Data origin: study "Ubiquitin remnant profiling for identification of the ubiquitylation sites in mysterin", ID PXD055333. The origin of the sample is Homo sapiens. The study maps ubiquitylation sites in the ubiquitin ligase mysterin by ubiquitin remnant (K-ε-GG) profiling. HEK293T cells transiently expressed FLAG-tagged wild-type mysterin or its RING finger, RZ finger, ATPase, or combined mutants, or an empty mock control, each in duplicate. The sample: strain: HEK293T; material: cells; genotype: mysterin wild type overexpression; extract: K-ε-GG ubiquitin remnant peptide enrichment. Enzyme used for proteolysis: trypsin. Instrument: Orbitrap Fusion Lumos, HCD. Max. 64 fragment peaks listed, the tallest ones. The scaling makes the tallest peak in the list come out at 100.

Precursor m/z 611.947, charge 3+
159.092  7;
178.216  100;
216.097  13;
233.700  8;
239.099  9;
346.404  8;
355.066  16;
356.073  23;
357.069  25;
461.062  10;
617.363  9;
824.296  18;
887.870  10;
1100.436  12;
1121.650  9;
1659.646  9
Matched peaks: b_2 = 216.097 | y_6 = 824.296 | y_8 = 1100.436
First choice: SQYIK(+114.04)YLC(+57.02)C(+57.02)DDVR
Assignment confidence: strong
Chemical formula: C77H120N22O26S2; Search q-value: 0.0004; Organism: Homo sapiens; Neutral mass: 1832.819 Da; Order taken from the database: S1-Q2, Y3-K5, Y6-L7, C8-R13